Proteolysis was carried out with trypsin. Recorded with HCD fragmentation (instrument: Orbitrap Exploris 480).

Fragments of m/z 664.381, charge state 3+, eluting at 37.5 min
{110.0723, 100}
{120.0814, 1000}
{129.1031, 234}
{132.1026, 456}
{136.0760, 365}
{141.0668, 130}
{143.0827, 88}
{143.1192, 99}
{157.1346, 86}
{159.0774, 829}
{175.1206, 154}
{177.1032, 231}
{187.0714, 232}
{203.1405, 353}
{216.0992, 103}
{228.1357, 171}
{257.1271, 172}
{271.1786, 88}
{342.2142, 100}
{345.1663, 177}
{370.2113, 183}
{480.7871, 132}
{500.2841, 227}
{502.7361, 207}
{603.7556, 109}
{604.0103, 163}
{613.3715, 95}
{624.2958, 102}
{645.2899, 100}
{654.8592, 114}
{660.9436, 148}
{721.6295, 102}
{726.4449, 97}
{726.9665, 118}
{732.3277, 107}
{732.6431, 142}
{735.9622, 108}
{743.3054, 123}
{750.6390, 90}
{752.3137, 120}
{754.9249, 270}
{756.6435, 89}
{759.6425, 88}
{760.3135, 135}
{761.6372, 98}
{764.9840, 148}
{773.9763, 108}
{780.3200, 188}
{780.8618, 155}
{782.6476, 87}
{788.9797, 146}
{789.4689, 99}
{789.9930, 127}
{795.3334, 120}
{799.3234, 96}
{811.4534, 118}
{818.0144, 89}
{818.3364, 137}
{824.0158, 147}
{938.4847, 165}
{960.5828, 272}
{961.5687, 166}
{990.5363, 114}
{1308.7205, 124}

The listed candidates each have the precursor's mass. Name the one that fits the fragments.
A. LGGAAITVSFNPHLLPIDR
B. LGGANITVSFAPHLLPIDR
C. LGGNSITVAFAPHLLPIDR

A - LGGAAITVSFNPHLLPIDR. Looking at matched b and y ions, we get 11 for A, 6 for B and 6 for C.

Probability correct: 99%
Assignments: y1 175.1206, y4 500.2841, y5 613.3715, y6 726.4449, y8 960.5828, y8^2 480.7871, y11 1308.7205, y11^2 654.8592, y13^2 754.9249, y14^2 811.4534, b3 228.1357, b5 370.2113, a2 143.1192, a5 342.2142, internal GGAA 257.1271, immonium H 110.0723, immonium F 120.0814